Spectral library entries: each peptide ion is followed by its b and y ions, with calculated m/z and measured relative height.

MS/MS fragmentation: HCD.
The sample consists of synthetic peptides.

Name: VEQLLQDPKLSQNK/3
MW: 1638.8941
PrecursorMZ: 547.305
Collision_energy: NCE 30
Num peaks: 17
229.118 77 b2
261.156 3 y2
357.177 57 b3
407.743 100 y7 2+
465.256 23 y8 2+
470.261 20 b4
529.285 57 y9 2+
585.828 63 y10 2+
589.330 20 y5
642.370 67 y11 2+
706.399 67 y12 2+
770.920 37 y13 2+
814.478 63 y7
923.483 7 b8
929.505 20 y8
1057.564 13 y9
1170.648 13 y10

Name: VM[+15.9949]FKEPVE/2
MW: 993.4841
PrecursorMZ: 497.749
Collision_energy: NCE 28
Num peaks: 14
148.060 49 y1
247.111 21 b2
344.182 36 y3
374.689 72 b6 2+
394.180 6 b3
424.223 18 b7 2+
448.215 12 y7 2+
473.224 9 y4
522.274 7 b4
601.319 21 y5
651.317 27 b5
748.388 100 y6
847.438 29 b7
895.423 25 y7

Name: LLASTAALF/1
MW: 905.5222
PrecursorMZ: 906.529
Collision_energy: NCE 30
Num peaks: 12
166.086 4 y1
227.175 79 b2
279.170 21 y2
298.213 100 b3
350.207 4 y3
385.245 16 b4
421.245 3 y4
486.292 22 b5
522.292 18 y5
557.329 87 b6
628.366 93 b7
741.451 12 b8

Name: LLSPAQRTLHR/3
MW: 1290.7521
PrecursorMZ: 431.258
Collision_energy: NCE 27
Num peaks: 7
175.119 5 y1
227.175 10 b2
314.207 1 b3
441.257 3 y7 2+
489.783 23 y8 2+
533.299 100 y9 2+
589.841 27 y10 2+

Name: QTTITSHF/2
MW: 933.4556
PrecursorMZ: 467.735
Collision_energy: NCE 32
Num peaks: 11
166.086 42 y1
230.114 13 b2
303.145 72 y2
353.182 5 y6 2+
385.196 12 b7 2+
390.177 33 y3
491.225 100 y4
604.309 31 y5
705.357 36 y6
769.384 6 b7
806.404 9 y7

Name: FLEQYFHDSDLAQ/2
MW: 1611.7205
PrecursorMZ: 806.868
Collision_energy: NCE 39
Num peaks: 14
147.076 100 y1
218.114 35 y2
261.160 35 b2
390.202 9 b3
518.261 7 b4
681.324 7 b5
785.342 4 y7
828.393 3 b6
932.411 2 y8
965.452 5 b7
1080.479 6 b8
1167.510 2 b9
1282.537 18 b10
1395.622 2 b11

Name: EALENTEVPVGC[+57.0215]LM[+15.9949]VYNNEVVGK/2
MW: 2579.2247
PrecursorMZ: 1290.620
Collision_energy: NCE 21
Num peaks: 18
204.134 11 y2
303.203 7 y3
402.271 4 y4
658.304 4 b6
759.400 7 y7
787.347 18 b7
847.916 4 y15 2+
886.415 71 b8
922.463 14 y8
1021.531 4 y9
1069.516 7 y19 2+
1082.536 11 b10
1134.038 4 y20 2+
1168.567 4 y10
1498.703 14 y13
1658.776 4 b15
1694.824 100 y15
1793.892 11 y16

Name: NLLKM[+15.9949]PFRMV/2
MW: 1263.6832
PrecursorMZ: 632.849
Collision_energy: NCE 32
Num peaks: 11
228.134 100 b2
341.218 68 b3
430.739 7 b7 2+
462.743 13 y7 2+
519.285 13 y8 2+
574.309 4 b9 2+
575.827 3 y9 2+
796.384 86 y6
860.470 84 b7
924.479 75 y7
1037.563 37 y8